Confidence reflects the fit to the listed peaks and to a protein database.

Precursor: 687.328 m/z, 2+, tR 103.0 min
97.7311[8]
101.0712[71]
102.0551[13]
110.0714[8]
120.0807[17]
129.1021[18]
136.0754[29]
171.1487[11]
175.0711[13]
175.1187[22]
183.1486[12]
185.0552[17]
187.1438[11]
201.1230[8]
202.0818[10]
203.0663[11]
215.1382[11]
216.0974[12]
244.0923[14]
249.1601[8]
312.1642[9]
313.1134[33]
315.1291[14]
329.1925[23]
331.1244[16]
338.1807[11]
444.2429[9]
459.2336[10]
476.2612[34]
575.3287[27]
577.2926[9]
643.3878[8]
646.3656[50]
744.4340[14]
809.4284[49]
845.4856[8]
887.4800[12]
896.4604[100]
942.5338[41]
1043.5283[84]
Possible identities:
* DSQFSYAVFGPR (confident)
Calculated monoisotopic mass: 1372.6412 Da; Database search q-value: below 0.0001; Organism: Mus musculus; Measured neutral mass: 1372.641 Da
Peak assignments: {"175.1187": "y1", "329.1925": "y3", "476.2612": "y4", "575.3287": "y5", "646.3656": "y6", "809.4284": "y7", "896.4604": "y8", "1043.5283": "y9", "203.0663": "b2", "331.1244": "b3", "312.1642": "y3-NH3", "459.2336": "y4-NH3", "577.2926": "y10-H2O^2", "185.0552": "b2-H2O", "313.1134": "b3-H2O", "175.0711": "a2", "216.0974": "int(SQ)", "101.0712": "imm Q", "120.0807": "imm F", "136.0754": "imm Y"}
Probably mixed in: ASSSILINEAEPTTNIQIR, 3+, precursor 686.37. Ions: y5 643.3878, y6 744.4340, y7 845.4856, y8 942.5338

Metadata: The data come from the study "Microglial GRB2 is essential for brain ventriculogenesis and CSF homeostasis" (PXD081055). Sample source (organism): Mus musculus. The proteins underwent trypsin digestion. Precursors were fragmented using HCD; instrument: Q Exactive Plus.